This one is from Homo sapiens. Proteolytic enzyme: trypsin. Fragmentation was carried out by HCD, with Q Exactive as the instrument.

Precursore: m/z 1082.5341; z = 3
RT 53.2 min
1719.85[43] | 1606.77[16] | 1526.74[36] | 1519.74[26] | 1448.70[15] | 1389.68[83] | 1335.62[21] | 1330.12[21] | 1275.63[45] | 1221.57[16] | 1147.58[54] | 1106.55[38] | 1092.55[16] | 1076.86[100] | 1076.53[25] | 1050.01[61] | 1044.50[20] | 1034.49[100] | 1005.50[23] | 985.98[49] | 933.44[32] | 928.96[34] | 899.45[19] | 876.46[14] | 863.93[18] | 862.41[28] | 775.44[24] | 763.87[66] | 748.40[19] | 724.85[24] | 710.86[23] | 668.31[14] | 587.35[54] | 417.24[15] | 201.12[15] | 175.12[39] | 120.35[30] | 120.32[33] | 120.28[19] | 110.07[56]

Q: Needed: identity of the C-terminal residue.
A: Arginine, symbol R.

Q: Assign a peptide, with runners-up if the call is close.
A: SIRDYIQESENIASLHNQITAC[+57.0215]DAVLER (0.99)

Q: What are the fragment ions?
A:
ion	m/z
y9	1034.49
precursor-17^3	1076.86
y12	1389.68
y13^2	763.87
b18^2	1050.01
immonium H	110.07
y10	1147.58
y5	587.35
b17^2	985.98
y11	1275.63
b15	1719.85
y1	175.12
b19^2	1106.55
y13	1526.74
b16^2	928.96
y8	933.44
y7	862.41
b13	1519.74
precursor-18^3	1076.53
b12^2	724.85
b8	1005.50
b11	1335.62
b23^2	1330.12
y16^2	899.45
b6	748.40
y15^2	863.93
b14	1606.77
b10	1221.57
b12	1448.70
b2	201.12
y3	417.24
b7	876.46
b11^2	668.31

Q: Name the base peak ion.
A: m/z 1034.49, ion y9, the last 9 residues (TACDAVLER), charge 1+.

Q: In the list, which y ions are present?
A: y1, y3, y5, y7, y8, y9, y10, y11, y12, y13, y15 and y16.

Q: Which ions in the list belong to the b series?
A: b2, b6, b7, b8, b10, b11, b12, b13, b14, b15, b16, b17, b18, b19 and b23.